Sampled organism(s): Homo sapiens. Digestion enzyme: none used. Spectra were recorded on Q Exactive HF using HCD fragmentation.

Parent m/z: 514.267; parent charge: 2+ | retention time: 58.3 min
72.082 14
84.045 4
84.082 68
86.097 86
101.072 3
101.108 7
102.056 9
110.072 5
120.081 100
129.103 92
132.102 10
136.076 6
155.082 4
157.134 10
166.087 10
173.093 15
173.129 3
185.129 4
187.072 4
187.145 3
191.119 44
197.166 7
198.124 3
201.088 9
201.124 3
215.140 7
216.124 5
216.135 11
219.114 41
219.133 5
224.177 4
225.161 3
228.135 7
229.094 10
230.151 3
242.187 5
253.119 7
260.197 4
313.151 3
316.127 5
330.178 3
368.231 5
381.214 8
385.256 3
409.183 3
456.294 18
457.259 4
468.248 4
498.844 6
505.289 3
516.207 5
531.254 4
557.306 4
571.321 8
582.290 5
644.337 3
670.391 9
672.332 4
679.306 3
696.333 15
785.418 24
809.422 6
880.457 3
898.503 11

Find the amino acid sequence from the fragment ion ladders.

In neutral form, the 2+ precursor at m/z 514.267 has a mass of 1026.519 Da.

Stepping through the y ions from the C-terminus, beginning from water plus a proton (19.018):
y1 166.087: +147.069 = F
y2 253.119: +87.032 = S
y3 381.214: +128.095 = K
y4 468.248: +87.034 = S
y5 582.290: +114.042 = N
y6 696.333: +114.043 = N
y7 809.422: +113.089 = L/I
y8 880.457: +71.035 = A
Beyond the last y ion, up to the whole peptide (MH+): 147.07 = F

The peptide assignment is FAINNSKSF, for which the calculated mass is 1026.513 Da. Note that the steps do not separate L from I.

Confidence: 99%
Peak assignments: imm(F) = 120.081 | imm(L/I) = 86.097 | imm(K-NH3) = 84.082 | a2 = 191.119 | b2 = 219.114 | y6 = 696.333 | int(SK) = 216.135 | y1 = 166.087 | int(AI-CO) = 157.134 | int(NN) = 229.094 | y3 = 381.214 | imm(K) = 101.108 | y2 = 253.119 | int(IN) = 228.135 | y7 = 809.422 | int(NNS) = 316.127 | y5 = 582.290 | y4 = 468.248 | int(AI) = 185.129 | y8 = 880.457 | int(SK-H2O) = 198.124 | y6-NH3 = 679.306 | int(NSK) = 330.178
Probably mixed in: KLDVDAPRL (2+), giving y1 = 132.102 | b2 = 242.187 | y3 = 385.256 | y4 = 456.294 | y5 = 571.321 | y6 = 670.391 | y7 = 785.418 | y8 = 898.503